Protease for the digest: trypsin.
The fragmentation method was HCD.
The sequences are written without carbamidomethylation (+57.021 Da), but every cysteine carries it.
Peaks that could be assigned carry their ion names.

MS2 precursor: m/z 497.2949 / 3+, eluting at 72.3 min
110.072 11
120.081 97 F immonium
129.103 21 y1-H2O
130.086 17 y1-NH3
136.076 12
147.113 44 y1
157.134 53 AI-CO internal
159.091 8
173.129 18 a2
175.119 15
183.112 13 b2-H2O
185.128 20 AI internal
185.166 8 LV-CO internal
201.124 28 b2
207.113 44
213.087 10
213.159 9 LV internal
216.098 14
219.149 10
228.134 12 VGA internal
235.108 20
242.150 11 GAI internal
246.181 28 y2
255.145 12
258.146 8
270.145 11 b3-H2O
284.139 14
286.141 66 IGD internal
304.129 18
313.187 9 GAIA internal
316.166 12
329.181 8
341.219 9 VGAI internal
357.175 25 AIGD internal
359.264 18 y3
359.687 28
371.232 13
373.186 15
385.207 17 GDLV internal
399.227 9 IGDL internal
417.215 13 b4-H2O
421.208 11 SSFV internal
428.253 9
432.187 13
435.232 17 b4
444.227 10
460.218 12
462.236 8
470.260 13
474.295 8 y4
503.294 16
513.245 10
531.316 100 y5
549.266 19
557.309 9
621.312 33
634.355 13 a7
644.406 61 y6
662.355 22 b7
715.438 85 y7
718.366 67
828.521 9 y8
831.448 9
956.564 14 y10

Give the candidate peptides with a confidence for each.
LSSFVGAIAIGDLVK (prob. 99%)
Probably mixed in: SFSQVLLPWYPR/3 at m/z 498.27, with y1 175.12, b2 235.11, b5 549.27, y4 621.31, y5 718.37, y6 831.45